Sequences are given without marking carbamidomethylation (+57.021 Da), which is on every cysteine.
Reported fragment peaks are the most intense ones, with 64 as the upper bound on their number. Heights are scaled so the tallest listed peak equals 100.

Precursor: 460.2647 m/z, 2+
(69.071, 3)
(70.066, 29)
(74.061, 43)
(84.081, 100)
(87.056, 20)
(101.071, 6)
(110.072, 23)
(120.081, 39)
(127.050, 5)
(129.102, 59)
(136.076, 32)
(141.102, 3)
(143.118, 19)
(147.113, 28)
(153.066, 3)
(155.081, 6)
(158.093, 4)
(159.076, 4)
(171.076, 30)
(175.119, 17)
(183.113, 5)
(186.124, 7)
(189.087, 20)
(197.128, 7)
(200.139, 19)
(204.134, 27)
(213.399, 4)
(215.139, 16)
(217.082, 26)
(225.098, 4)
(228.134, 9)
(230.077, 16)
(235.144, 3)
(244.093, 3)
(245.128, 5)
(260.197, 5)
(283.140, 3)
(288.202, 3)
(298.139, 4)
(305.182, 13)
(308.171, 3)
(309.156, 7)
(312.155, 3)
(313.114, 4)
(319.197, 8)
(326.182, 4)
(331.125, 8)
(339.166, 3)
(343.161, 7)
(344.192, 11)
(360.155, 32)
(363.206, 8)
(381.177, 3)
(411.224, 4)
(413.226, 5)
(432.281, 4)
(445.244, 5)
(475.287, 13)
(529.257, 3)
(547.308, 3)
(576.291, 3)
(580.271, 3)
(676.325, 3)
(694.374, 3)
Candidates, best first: no confident match

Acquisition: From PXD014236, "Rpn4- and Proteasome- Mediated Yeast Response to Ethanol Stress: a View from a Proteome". Biological source: Saccharomyces cerevisiae. The sample: medium: YPD. Peptides were generated by digestion with trypsin. Note that the instrument was Q Exactive HF.